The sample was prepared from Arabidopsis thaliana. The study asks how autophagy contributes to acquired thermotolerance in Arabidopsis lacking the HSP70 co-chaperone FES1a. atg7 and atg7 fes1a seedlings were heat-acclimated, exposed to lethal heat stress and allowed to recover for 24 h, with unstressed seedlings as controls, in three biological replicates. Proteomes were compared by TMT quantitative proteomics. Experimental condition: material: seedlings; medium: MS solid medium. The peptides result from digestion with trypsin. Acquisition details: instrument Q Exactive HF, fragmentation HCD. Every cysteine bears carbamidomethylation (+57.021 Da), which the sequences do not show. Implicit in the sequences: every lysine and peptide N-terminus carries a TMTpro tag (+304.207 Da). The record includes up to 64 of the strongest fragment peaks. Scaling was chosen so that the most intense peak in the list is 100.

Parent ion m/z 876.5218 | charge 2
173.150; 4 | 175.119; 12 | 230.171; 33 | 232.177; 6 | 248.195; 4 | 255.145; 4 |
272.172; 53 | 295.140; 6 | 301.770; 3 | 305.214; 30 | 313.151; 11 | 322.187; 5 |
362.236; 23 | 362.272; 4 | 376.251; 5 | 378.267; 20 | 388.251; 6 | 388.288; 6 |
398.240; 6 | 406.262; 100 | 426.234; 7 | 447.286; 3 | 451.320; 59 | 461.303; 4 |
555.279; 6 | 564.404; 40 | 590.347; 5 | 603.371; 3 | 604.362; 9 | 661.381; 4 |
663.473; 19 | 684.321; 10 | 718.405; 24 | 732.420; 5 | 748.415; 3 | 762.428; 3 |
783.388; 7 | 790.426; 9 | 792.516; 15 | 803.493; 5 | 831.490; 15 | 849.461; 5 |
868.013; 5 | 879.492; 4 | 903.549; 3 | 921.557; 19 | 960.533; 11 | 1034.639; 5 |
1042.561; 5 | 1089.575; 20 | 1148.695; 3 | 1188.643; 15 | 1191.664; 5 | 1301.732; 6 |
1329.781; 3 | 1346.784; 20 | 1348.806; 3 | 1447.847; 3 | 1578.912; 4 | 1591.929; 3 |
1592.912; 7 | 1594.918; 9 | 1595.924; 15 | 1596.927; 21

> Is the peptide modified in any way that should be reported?
Negative.

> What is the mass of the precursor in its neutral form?
Using (m/z − 1.00728) × 2, the mass is 1751.029 Da.

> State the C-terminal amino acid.
K = lysine.

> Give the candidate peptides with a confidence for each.
TPTNIEEVLK
Probability correct: 0.99

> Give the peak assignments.
y1 at 451.320; y2 at 564.404; y3 at 663.473; y4 at 792.516; y5 at 921.557; y6 at 1034.639; y7 at 1148.695; y9 at 1346.784; b1 at 406.262; b3 at 604.362; b4 at 718.405; b5 at 831.490; b6 at 960.533; b7 at 1089.575; b8 at 1188.643; b9 at 1301.732; y5-18 at 903.549; a1 at 378.267; a5 at 803.493; p-17(2+) at 868.013; int(PTN-18) at 295.140; int(PTN) at 313.151; int(PTNI) at 426.234; int(PTNIE) at 555.279; int(PTNIEE) at 684.321; whole tag at 305.214

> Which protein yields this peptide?
GTPase ERA-like, chloroplastic (At5g66470, Q8VZ74), residues 222 to 231; it is shared, with other genes numbering 3.

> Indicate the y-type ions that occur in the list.
y1, y2, y3, y4, y5, y6, y7 and y9.